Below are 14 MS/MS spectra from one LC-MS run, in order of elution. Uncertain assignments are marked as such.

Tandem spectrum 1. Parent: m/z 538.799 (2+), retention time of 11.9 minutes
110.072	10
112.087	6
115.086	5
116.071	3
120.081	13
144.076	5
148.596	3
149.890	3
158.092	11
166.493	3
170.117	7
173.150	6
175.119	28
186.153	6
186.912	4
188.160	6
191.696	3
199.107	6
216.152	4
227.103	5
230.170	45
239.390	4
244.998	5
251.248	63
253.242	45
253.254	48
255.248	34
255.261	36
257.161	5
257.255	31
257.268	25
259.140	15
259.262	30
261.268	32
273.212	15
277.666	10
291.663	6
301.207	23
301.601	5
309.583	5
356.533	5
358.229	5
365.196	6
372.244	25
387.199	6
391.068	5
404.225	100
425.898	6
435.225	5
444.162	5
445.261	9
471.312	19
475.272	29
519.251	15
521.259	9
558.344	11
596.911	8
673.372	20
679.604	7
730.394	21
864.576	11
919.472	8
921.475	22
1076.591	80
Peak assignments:
112.087  immonium R-NH3
158.092  y1-NH3
175.119  y1
230.170  intact tag
259.140  y2-NH3
273.212  a1
301.207  b1
372.244  b2
387.199  y4-NH3
404.225  y4
471.312  b3
519.251  y5
558.344  b4
673.372  b5
730.394  b6
1076.591  precursor
Candidate: (+229.16)-AAVSN(+0.98)GATR
Posterior probability: 99%
Mods: a TMT 6/10/11-plex tag on the N-terminus and deamidation on N5; Residues the ladder does not order: A7-T8

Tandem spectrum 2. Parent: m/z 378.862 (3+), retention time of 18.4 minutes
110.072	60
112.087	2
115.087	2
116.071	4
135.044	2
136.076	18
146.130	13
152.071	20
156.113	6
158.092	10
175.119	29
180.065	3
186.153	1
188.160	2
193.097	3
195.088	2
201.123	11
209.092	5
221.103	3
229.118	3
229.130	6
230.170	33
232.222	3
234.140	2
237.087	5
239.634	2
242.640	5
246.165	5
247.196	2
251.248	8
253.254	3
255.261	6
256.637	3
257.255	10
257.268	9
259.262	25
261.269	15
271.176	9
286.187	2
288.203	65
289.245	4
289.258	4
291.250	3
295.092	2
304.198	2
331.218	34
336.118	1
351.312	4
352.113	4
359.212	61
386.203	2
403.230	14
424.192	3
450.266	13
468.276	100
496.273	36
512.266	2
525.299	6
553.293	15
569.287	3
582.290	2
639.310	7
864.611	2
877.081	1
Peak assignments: no assignments
Candidate: no reliable match

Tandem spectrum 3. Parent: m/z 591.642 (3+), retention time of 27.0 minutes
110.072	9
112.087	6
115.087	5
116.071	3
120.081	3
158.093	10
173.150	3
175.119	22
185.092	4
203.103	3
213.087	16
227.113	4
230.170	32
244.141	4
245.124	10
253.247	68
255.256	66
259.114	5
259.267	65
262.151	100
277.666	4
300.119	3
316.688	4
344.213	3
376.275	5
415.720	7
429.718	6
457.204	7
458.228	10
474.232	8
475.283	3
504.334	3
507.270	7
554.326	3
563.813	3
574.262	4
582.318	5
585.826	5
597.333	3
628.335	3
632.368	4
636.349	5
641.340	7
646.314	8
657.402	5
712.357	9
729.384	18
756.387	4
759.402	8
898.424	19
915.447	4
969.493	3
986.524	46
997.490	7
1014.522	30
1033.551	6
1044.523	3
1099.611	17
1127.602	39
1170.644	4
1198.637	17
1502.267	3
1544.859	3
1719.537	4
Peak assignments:
112.087  immonium R-NH3
158.093  y1-NH3
175.119  y1
185.092  PD-CO internal
213.087  PD internal
230.170  intact tag
244.141  y2-H2O
245.124  y2-NH3
262.151  y2
300.119  PDS internal
344.213  b1
429.718  b5^2+
457.204  y4-NH3
458.228  b6^2+
474.232  y4
597.333  b3-NH3
641.340  b10-H2O^2+
646.314  y6
712.357  b4-NH3
729.384  b4
756.387  b12^2+
759.402  y7
898.424  b6-NH3
915.447  b6
986.524  a7
997.490  b7-NH3
1014.522  b7
1044.523  y10
1099.611  a8
1127.602  b8
1170.644  a9
1198.637  b9
Candidate: (+229.16)-NNRN(+0.98)EGVLATPDSR
Posterior probability: 95%
Mods: a TMT 6/10/11-plex tag on the N-terminus and deamidation on N4; Residues the ladder does not order: N2-N4, P11-D12

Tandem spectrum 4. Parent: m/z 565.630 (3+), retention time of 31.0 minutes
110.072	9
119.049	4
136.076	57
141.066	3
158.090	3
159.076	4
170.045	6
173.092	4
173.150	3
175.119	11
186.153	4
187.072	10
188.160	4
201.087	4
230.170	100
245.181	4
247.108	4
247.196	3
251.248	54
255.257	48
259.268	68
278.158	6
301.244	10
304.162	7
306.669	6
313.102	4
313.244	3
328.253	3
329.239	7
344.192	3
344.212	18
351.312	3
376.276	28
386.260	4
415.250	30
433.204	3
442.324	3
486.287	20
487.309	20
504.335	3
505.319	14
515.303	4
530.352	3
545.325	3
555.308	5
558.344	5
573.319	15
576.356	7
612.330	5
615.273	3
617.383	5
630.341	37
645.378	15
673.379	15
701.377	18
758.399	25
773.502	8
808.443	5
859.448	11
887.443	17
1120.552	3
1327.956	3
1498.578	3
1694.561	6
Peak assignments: no assignments
Candidate: no reliable match

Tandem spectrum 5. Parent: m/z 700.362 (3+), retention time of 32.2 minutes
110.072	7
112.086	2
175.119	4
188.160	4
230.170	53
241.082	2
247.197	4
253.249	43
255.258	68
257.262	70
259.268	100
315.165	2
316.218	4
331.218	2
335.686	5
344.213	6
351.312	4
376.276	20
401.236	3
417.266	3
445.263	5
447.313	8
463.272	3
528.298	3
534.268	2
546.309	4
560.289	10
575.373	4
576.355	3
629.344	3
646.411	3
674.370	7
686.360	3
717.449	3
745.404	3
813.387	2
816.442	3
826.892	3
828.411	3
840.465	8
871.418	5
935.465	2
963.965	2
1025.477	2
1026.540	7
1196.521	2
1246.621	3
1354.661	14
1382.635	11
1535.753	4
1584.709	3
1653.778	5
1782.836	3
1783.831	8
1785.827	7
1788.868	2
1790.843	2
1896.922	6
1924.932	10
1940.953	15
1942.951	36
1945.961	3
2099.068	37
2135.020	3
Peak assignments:
230.170  intact tag
316.218  a1
344.213  b1
376.276  y1
417.266  a2
445.263  b2
447.313  y2
528.298  b3-H2O
546.309  b3
575.373  y3
646.411  y4
674.370  b4
717.449  y5
745.404  b5
816.442  b6
1026.540  y8
1382.635  b11
1535.753  y13-H2O
2099.068  precursor
Candidate: (+229.16)-NTTQAAQETGEAAQAK(+229.16) plus a sodium ion in place of a proton (+21.982 Da), site not determined
Posterior probability: 90%

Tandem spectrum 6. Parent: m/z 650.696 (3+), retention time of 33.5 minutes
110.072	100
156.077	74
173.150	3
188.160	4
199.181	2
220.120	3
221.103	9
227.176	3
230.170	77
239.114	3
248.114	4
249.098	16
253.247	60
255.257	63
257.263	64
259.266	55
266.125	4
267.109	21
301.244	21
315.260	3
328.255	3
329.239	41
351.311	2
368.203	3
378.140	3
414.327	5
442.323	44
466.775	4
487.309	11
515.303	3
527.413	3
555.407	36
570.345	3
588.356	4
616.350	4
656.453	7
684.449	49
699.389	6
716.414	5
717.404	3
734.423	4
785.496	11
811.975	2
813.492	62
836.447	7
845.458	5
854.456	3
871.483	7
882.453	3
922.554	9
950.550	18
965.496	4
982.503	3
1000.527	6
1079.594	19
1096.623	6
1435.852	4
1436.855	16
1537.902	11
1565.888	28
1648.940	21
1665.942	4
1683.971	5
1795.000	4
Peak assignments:
110.072  immonium H
156.077  y1
199.181  LL-CO internal
227.176  LL internal
230.170  intact tag
266.125  y2-H2O
267.109  y2-NH3
301.244  a1
329.239  b1
414.327  a2
442.323  b2
466.775  b6-H2O^2+
487.309  EK(+229.16) internal
527.413  a3
555.407  b3
570.345  K(+229.16)ET-H2O internal
588.356  K(+229.16)ET internal
616.350  EK(+229.16)E internal
656.453  a4
684.449  b4
716.414  K(+229.16)ETQ internal
785.496  a5
813.492  b5
854.456  y5-NH3
871.483  y5
922.554  a6
950.550  b6
1000.527  y6
1079.594  b7
1436.855  b8
1537.902  a9
1565.888  b9
1648.940  b10-H2O
1795.000  b11
Candidate: (+229.16)-VLLEEHEK(+229.16)ETQH
Posterior probability: 99%
Mods: a TMT 6/10/11-plex tag on the N-terminus and a TMT 6/10/11-plex tag on K8; Residues the ladder does not order: T10-Q11

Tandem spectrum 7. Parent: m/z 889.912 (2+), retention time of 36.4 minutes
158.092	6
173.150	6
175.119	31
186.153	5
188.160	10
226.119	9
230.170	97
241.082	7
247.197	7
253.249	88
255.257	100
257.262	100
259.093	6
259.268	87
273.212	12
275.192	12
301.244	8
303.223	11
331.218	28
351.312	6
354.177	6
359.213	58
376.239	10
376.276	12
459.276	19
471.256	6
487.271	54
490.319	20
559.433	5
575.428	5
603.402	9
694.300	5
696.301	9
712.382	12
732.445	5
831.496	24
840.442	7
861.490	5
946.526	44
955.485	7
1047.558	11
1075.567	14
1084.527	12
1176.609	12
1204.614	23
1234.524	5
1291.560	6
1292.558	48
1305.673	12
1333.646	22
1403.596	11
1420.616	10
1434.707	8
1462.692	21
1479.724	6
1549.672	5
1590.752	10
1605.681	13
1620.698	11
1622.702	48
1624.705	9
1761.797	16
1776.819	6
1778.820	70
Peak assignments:
158.092  y1-NH3
175.119  y1
230.170  intact tag
331.218  a1
354.177  QPQ internal
359.213  b1
459.276  a2
487.271  b2
696.301  y5
712.382  b4
840.442  b5
1234.524  b8
1292.558  y10
1403.596  y11-NH3
1420.616  y11
1778.820  precursor
Candidate: [+229.1629]-EQPQQNEC[+47.9847]QLER
Posterior probability: 40%

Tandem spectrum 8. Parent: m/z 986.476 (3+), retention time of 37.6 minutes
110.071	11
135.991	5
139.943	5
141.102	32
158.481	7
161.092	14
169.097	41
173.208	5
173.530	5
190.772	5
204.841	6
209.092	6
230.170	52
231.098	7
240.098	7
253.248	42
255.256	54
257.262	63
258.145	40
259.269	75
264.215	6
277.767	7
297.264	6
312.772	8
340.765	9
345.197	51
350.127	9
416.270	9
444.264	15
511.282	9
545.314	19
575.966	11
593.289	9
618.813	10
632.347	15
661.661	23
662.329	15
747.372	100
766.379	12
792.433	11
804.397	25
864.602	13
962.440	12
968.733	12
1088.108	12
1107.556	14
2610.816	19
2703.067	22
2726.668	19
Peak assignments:
110.071  immonium H
161.092  y2
230.170  intact tag
258.145  y3
345.197  b1
416.270  a2
444.264  b2
545.314  b3
632.347  b4
747.372  b5
804.397  b6
Candidate: (+229.16)-DVTSN(+0.98)GPAEEHK(+229.16)EEASATEEQPAA isolated at M+1
Posterior probability: 80%

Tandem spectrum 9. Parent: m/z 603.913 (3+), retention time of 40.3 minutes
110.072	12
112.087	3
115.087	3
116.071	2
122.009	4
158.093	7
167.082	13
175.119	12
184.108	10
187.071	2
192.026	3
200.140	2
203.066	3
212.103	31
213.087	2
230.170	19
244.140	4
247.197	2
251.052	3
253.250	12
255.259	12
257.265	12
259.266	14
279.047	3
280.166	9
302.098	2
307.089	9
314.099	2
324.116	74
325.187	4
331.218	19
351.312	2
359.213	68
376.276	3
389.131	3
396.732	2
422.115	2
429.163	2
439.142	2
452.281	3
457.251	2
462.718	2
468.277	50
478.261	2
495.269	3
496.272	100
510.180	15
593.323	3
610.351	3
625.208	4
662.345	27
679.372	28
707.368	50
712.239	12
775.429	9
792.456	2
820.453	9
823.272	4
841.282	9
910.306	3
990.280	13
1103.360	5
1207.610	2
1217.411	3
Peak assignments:
110.072  immonium H
112.087  immonium R-NH3
158.093  y1-NH3
175.119  y1
184.108  PN-CO internal
187.071  DA internal
203.066  SD internal
212.103  PN internal
230.170  intact tag
251.052  C[+45.9877]E-CO internal
279.047  C[+45.9877]E internal
302.098  DAD internal
307.089  y2-NH3
324.116  y2
325.187  PNL internal
331.218  a1
359.213  b1
389.131  SDAD internal
422.115  y3-NH3
439.142  y3
468.277  a2
478.261  b2-H2O
496.272  b2
510.180  y4
593.323  b3
625.208  y5
679.372  a4
707.368  b4
712.239  y6
792.456  a5
820.453  b5
823.272  y7-H2O
841.282  y7
990.280  y8
1103.360  y9
1217.411  y10
Candidate: [+229.1629]-EHPNLC[+45.9877]ESDADC[+45.9877]R
Posterior probability: 90%

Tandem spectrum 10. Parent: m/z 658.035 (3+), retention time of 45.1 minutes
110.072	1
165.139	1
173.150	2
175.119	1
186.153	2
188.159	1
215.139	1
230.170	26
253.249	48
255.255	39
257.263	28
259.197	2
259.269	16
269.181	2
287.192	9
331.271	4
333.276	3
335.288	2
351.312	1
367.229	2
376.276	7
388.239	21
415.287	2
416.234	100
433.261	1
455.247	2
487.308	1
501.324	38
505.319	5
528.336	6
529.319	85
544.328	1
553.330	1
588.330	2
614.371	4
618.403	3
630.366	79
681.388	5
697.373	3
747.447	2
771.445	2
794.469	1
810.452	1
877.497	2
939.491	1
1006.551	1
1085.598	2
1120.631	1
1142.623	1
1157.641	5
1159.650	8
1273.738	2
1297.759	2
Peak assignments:
110.072  immonium H
230.170  intact tag
367.229  b1
376.276  y1
487.308  y2-H2O
505.319  y2
553.330  b3
618.403  y3
681.388  b5
747.447  y4
794.469  b6
1006.551  b8-H2O
Candidate: (+229.16)-HVSAGLTEAEELEK(+229.16) isolated at M+1
Posterior probability: 90%
Mods: a TMT 6/10/11-plex tag on the N-terminus and a TMT 6/10/11-plex tag on K14; Residues the ladder does not order: V2-S3, A4-G5, T7-E10

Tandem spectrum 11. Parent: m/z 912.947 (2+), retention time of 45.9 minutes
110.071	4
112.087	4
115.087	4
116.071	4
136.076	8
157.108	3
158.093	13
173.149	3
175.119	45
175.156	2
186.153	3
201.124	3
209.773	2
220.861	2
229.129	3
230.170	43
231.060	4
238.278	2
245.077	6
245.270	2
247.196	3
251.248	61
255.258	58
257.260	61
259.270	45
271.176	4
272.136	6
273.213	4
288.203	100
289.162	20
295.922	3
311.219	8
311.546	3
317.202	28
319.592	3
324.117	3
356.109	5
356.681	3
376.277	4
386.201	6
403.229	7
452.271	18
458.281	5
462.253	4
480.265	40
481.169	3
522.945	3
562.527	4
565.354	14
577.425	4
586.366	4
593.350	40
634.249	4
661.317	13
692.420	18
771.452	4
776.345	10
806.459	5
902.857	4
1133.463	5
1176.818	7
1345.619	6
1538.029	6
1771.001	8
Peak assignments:
112.087  immonium R-NH3
136.076  immonium Y
157.108  y1-H2O
158.093  y1-NH3
175.119  y1
230.170  intact tag
231.060  DD internal
245.077  DE internal
271.176  y2-NH3
288.203  y2
317.202  b1
386.201  y3-NH3
403.229  y3
452.271  a2
462.253  b2-H2O
480.265  b2
565.354  a3
593.350  b3
661.317  y5
692.420  b4
776.345  y6
806.459  b5
1133.463  y9
1345.619  y11
Candidate: (+229.16)-SYLVNQDDEEDLR
Posterior probability: 99%
Mods: a TMT 6/10/11-plex tag on the N-terminus; Residues the ladder does not order: Q6-D7

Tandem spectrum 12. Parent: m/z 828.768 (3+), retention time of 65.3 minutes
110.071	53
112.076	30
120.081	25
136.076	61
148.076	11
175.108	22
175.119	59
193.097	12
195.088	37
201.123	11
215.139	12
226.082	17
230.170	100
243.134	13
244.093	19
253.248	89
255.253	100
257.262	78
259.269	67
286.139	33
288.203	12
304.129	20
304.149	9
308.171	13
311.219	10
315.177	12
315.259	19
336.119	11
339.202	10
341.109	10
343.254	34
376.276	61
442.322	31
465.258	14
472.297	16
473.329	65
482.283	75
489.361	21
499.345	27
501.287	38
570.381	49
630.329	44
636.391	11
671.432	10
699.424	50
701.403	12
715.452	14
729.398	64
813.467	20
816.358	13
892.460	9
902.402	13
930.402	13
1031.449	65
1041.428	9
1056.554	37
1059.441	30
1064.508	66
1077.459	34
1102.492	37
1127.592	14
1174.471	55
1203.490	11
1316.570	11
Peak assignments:
136.076  immonium Y
230.170  intact tag
286.139  GDI internal
336.119  YGD internal
376.276  y1
473.329  y2
501.287  b3
630.329  b4
636.391  y3
701.403  a5
729.398  b5
892.460  b6
1064.508  b8
Candidate: (+229.16)-VGDEVYGDINENALEYPK(+229.16) isolated at M+1
Posterior probability: 85%
Mods: a TMT 6/10/11-plex tag on the N-terminus and a TMT 6/10/11-plex tag on K18; Residues the ladder does not order: V1-D3, G7-D8, I9-E15

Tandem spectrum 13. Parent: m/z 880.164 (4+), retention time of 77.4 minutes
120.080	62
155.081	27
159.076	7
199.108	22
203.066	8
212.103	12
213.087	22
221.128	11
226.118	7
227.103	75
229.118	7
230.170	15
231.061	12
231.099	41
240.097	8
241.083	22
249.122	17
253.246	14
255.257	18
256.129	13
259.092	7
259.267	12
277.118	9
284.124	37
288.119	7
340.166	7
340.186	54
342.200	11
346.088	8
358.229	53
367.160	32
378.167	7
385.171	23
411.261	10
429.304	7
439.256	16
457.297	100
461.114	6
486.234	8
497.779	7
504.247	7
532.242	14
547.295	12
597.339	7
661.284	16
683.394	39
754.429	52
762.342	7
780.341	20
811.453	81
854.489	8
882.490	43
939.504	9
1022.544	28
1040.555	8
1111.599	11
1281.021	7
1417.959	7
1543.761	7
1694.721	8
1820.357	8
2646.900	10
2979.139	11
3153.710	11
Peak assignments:
120.080  immonium F
155.081  PG internal
159.076  GT internal
199.108  PE-CO internal
203.066  DD-CO internal
221.128  TF-CO internal
227.103  PE internal
230.170  intact tag
231.061  DD internal
231.099  y2-H2O
241.083  EE-H2O internal
249.122  TF internal
259.092  EE internal
277.118  FE internal
284.124  PGE internal
288.119  GET internal
340.186  PEL internal
342.200  ELV internal
346.088  DDD internal
358.229  b1
378.167  y3-H2O
385.171  PGET internal
429.304  a2
439.256  VPEL internal
457.297  b2
461.114  DDDD internal
532.242  PGETF internal
661.284  PGETFE internal
683.394  b4
754.429  b5
780.341  y7
811.453  b6
854.489  a7
882.490  b7
939.504  b8
1022.544  b9-H2O
1040.555  b9
1111.599  b10
Candidate: (+229.16)-QVPEAGAGTAATAQEEDDDDVPELVPGETFET
Posterior probability: 90%
Mods: a TMT 6/10/11-plex tag on the N-terminus; Residues the ladder does not order: P3-E4, A11-V25, P26-T32

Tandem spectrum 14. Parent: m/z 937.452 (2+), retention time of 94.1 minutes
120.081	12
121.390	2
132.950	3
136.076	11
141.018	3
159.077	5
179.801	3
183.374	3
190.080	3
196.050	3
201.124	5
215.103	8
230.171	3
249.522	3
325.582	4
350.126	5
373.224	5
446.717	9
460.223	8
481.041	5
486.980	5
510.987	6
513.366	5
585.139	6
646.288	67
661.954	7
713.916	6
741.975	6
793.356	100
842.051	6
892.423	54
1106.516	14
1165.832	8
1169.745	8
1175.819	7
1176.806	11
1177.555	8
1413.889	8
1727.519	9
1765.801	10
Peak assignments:
120.081  immonium F
136.076  immonium Y
201.124  y2-H2O
215.103  VD internal
230.171  intact tag
460.223  b2
646.288  b4
793.356  b5
892.423  b6
1106.516  b8
1177.555  b9
Candidate: (+229.16)-DDADFVVDALDYSIS
Posterior probability: 85%
Mods: a TMT 6/10/11-plex tag on the N-terminus; Residues the ladder does not order: D1-D2, A3-D4, V7-D8, L10-S15

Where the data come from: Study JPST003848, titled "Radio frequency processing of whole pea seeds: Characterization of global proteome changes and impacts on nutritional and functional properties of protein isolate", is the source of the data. The sample derives from Lathyrus oleraceus subsp. oleraceus. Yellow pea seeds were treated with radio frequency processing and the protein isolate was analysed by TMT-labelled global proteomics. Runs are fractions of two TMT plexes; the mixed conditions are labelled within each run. Sample details: material: seed protein isolate. For digestion, trypsin was used. The data come from Q Exactive.